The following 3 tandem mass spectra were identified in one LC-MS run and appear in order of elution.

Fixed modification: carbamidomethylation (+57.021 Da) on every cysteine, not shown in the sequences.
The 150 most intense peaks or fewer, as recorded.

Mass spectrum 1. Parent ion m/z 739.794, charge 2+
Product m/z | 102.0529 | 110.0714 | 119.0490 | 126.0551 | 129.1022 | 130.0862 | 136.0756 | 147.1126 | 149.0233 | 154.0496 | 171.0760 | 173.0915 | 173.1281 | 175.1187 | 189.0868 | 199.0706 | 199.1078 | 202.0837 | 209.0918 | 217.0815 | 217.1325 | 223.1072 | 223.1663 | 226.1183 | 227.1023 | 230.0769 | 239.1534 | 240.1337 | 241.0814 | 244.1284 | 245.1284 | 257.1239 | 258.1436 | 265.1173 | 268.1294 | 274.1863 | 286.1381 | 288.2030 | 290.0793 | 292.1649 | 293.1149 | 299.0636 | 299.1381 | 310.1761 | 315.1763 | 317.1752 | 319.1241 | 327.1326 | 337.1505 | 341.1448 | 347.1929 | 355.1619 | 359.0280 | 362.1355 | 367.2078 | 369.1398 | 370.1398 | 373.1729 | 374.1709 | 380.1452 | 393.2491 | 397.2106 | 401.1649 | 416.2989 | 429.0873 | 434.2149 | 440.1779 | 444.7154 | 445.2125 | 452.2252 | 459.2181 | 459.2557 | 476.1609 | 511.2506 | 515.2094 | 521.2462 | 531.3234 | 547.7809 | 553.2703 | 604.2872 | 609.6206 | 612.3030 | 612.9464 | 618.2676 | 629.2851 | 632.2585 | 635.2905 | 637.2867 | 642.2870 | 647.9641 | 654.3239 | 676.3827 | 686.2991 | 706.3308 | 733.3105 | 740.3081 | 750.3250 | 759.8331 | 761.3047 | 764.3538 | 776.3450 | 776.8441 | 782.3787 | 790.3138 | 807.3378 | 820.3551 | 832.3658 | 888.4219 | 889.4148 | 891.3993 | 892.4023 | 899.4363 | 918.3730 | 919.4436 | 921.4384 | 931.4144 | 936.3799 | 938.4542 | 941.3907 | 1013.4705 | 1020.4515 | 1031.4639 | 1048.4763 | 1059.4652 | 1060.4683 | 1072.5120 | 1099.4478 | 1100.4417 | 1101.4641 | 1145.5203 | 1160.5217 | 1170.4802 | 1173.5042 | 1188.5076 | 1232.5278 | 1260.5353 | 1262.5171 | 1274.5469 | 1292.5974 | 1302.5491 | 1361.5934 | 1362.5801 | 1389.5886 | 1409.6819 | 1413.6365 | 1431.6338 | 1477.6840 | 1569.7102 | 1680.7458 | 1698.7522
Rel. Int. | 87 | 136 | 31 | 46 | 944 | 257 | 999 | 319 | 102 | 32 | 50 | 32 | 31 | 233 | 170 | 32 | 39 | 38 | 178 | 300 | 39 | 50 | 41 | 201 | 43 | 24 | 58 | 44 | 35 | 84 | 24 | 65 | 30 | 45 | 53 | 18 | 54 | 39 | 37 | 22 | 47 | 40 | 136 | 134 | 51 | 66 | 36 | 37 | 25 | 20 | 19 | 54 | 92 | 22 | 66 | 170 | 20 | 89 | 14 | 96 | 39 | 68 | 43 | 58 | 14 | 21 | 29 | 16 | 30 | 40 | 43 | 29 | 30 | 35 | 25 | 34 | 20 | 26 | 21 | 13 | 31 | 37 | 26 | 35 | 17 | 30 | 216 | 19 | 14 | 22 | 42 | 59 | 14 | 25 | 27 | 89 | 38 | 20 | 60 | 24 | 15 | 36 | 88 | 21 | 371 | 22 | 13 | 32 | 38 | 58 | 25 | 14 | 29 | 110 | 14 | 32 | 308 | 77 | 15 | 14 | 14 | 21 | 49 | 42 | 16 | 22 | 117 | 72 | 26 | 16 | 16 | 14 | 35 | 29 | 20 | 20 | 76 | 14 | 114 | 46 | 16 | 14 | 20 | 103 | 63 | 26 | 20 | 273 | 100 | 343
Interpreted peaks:
imm(Y): 136.0756
y1: 175.1187
a2: 189.0868
b2-H2O: 199.0706
b2: 217.0815
y2: 274.1863
b3-H2O: 362.1355
b3: 380.1452
y3: 434.2149
y4: 521.2462
y5-NH3: 618.2676
y5: 635.2905
y6: 750.3250
y7-NH3: 790.3138
y7: 807.3378
y8-H2O: 918.3730
y8: 936.3799
y9: 1099.4478
y9 isotope: 1100.4417
y10: 1262.5171
Possible peptides: {"SEYYEGDNSCVR": "99%"}
Explained intensity: 30%
Neutral mass: 1477.573 Da

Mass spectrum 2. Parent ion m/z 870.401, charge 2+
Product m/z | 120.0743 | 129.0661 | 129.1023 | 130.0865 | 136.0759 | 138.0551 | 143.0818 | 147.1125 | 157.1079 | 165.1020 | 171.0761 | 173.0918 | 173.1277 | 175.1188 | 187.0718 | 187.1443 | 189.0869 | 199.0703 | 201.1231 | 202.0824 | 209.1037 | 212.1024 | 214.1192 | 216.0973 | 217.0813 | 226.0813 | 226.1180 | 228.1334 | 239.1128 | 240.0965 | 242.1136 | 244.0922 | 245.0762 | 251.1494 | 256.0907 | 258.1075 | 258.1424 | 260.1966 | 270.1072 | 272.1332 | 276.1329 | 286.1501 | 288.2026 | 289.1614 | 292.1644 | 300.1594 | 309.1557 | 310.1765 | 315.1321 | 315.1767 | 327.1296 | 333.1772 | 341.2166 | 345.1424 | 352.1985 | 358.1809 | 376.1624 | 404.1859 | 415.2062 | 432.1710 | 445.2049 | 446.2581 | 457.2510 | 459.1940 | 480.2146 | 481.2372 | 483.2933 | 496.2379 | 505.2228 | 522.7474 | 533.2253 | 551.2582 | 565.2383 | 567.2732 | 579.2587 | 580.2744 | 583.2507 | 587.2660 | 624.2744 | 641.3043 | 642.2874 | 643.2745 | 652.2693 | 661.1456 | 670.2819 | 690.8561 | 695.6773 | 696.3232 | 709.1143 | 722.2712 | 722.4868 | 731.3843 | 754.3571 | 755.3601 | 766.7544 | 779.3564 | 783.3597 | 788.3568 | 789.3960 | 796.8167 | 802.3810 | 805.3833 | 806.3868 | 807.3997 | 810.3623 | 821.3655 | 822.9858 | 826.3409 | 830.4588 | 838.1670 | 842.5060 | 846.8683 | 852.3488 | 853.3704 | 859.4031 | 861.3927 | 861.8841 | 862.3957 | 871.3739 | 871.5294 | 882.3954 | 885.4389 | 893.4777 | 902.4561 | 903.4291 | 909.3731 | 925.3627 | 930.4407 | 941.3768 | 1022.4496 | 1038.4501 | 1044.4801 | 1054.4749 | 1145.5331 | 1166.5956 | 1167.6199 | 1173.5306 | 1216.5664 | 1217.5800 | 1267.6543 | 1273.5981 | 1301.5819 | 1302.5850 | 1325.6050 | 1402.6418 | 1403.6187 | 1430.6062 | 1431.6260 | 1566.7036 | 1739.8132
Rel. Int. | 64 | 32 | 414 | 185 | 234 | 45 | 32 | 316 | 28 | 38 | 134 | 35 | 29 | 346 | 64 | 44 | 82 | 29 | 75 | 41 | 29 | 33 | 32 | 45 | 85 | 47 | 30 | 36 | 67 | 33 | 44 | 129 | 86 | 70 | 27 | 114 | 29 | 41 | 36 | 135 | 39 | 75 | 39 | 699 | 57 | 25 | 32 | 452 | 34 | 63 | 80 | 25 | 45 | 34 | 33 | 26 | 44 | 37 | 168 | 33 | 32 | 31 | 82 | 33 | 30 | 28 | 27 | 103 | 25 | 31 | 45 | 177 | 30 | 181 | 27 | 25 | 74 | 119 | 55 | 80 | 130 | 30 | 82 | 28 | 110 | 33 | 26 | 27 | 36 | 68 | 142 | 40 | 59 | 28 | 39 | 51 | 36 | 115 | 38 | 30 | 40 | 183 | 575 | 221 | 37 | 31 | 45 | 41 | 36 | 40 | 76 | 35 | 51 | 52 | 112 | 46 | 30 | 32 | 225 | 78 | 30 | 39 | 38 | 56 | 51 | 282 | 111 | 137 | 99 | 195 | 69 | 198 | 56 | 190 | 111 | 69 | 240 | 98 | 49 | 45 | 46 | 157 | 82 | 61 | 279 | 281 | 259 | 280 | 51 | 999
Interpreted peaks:
y1-H2O: 129.1023
y1-NH3: 130.0865
imm(Y): 136.0759
y1: 147.1125
b2: 202.0824
internal EAG-H2O: 240.0965
internal EAG: 258.1075
y2-H2O: 292.1644
y2: 310.1765
b4: 415.2062
internal PEFA: 445.2049
y4: 496.2379
b10++: 522.7474
y5: 567.2732
b11++: 587.2660
b6-NH3: 624.2744
b6: 641.3043
b13-H2O++: 642.2874
y6: 696.3232
b7: 788.3568
y7: 810.3623
b8: 859.4031
p-H2O++: 861.3927
b9: 930.4407
b10: 1044.4801
a11: 1145.5331
b11: 1173.5306
b13: 1301.5819
b13 isotope: 1302.5850
y12: 1325.6050
b14: 1430.6062
Possible peptides: {"SNGRPEFAANEAGEYK": "99%"}
Explained intensity: 30%
Source protein: Putative copii-coated vesicle membrane protein P24 (G4VE02)
Neutral mass: 1738.787 Da

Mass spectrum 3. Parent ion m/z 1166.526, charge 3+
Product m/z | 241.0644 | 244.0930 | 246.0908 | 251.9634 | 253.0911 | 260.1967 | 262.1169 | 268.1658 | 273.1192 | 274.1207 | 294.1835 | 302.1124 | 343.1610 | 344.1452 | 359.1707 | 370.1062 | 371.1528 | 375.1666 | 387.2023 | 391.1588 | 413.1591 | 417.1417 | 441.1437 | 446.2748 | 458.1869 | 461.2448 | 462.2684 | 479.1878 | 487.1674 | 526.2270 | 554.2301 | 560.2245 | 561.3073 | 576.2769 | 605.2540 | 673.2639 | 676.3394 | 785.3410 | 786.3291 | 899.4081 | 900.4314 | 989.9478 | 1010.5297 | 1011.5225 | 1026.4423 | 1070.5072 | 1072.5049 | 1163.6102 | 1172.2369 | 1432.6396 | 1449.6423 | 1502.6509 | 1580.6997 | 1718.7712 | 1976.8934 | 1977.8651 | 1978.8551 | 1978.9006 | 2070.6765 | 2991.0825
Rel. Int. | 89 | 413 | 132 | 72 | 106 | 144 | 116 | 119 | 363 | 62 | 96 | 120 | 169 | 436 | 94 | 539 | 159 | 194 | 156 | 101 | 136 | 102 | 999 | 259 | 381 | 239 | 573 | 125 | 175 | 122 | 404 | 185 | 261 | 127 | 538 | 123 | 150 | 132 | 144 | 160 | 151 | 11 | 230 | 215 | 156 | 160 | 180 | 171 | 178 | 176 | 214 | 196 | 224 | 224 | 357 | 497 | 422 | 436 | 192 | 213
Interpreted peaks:
y2: 260.1967
internal VEN: 343.1610
b3: 344.1452
internal NFP: 359.1707
internal PNY: 375.1666
internal ENF: 391.1588
internal DDW: 417.1417
y3: 446.2748
b4: 458.1869
internal YNNS: 479.1878
y4: 561.3073
b5: 605.2540
y12: 1580.6997
y15: 1977.8651
y15 isotope: 1978.8551
Possible peptides: {"DVENFPNYNNSILPYHDNWFNEVDDWIK": "90%"}
Explained intensity: 29%
Source protein: SHSP domain-containing protein (A0A5K4F2Q3)
Neutral mass: 3496.556 Da

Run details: In terms of species, the sample is from Schistosoma mansoni. Conditions of this sample: material: male posterior third (back end); time: adult, 45 days after mouse infection; sex: male. Digest: trypsin.